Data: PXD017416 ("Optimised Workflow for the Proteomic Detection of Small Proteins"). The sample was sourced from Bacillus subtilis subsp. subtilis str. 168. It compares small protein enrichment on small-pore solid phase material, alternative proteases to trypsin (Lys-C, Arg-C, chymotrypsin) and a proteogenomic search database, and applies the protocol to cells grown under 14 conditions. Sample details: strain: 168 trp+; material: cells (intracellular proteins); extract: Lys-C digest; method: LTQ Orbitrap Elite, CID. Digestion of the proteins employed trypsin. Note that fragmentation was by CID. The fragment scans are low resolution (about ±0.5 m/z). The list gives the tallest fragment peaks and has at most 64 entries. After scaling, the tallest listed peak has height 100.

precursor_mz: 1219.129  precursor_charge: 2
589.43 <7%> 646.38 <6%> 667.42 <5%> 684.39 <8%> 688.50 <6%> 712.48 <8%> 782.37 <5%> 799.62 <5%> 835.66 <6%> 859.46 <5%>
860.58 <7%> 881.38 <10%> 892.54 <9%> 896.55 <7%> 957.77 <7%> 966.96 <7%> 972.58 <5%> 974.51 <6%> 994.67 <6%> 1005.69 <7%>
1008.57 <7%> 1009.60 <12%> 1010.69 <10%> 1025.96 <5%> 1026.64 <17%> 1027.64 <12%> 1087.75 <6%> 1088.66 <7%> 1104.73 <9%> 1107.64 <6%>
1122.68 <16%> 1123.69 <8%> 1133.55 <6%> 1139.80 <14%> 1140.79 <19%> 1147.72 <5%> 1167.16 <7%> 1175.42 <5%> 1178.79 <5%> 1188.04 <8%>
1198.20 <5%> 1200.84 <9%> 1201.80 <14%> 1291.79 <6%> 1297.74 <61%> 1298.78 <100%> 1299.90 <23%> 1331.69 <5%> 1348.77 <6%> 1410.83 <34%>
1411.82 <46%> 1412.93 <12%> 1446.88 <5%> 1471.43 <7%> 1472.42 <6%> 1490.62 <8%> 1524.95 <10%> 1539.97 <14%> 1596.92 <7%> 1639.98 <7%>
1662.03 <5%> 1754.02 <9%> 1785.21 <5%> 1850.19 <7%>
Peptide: DILNDINDILPLDLFSTETFK at M+1
Match confidence: 50%
Other candidates: DILNDIDDILPLDLFSTETFK (40%)
More than one peptide fits the precursor and some of the fragments.
Neutral mass: 2436.243 Da (M+1 peak)
Peak identities for the first candidate: 712.48 (y6); 859.46 (y7 +F); 972.58 (y8 +L); 1087.75 (y9 +D); 1200.84 (y10 +L); 1297.74 (y11 +P); 1410.83 (y12 +L); 1104.73 (y19^2); 684.39 (b6); 1026.64 (b9 +NDI); 1139.80 (b10 +L); 667.42 (b6-NH3); 896.55 (b8-NH3); 1008.57 (b9-H2O); 1009.60 (b9-NH3); 1122.68 (b10-NH3); 1446.88 (b13-H2O); 1010.69 (b9-NH3 iso1); 1027.64 (b9 iso1); 1123.69 (b10-NH3 iso1)